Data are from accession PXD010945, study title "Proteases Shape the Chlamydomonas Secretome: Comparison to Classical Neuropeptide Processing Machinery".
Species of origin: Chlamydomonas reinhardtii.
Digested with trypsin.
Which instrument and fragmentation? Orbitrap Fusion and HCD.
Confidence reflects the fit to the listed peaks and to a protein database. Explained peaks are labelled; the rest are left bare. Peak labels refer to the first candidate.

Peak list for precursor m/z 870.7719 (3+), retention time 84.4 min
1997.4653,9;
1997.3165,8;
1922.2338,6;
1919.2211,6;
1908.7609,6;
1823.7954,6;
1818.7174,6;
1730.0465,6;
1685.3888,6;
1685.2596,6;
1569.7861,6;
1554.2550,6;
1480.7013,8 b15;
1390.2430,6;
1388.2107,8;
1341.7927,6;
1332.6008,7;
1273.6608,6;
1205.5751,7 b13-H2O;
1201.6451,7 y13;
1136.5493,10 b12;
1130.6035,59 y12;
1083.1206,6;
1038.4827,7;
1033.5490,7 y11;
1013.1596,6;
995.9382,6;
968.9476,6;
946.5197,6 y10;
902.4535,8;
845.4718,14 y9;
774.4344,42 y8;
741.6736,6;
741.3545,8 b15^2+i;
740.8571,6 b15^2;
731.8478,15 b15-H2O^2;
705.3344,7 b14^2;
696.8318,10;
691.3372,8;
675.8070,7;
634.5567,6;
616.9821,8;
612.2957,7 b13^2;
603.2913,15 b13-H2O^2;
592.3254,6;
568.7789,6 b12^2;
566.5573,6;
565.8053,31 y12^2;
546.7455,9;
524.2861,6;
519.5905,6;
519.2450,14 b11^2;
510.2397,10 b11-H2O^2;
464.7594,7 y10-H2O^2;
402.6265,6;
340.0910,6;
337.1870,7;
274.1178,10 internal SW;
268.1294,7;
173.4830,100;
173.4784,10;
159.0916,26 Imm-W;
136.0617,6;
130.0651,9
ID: LPGGHSVGC(cam)TAVSWAPSTAPGSLVSSK (90%)
Modified residues: carbamidomethylation on C9; Elemental formula: C113H180N32O37S; Backbone bonds with an ion: 9 of 26; Protein: Uncharacterized protein (CHLRE_17g715750v5, A8JD99); Position in protein: 146-172; Protein's organism: Chlamydomonas reinhardtii; Order not fixed by the main ion series: L1-A11, P20-K27